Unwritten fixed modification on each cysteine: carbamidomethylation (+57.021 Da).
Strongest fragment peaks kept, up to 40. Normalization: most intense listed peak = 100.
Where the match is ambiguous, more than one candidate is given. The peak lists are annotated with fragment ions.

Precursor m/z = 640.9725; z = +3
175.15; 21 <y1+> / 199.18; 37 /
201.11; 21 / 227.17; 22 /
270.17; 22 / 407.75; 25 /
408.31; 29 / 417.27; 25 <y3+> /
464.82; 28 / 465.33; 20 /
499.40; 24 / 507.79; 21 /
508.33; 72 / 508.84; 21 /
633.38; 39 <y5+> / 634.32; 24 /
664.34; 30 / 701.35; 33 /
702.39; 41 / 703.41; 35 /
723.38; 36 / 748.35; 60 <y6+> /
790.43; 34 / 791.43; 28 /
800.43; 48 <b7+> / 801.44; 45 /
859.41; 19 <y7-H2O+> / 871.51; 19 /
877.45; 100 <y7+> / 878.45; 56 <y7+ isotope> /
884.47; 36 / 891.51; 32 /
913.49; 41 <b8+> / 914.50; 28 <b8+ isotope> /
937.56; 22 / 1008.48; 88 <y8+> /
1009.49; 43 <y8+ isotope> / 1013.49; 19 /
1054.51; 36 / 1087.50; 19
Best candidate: KNNIDSQIMEDSELER, 0.90
Formula: C77H129N23O32S | Mass error: +3.2 ppm | From protein: Pre-mRNA processing ribonucleoprotein, binding domain protein (Nmar_1391, A9A3M5) | Protein positions: 69-84 | Protein's organism: Nitrosopumilus maritimus | Neutral mass: 1919.896 Da

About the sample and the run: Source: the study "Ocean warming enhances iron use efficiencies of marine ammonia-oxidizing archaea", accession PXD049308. Derived from Nitrosopumilus maritimus SCM1. Conditions of this sample: strain: SCM1; material: whole cells; medium: trace metal clean medium with 1 mM ammonia. The enzyme used for digestion was trypsin. MS instrument: Orbitrap Fusion. Fragment masses are of low resolution, good to about 0.5 m/z.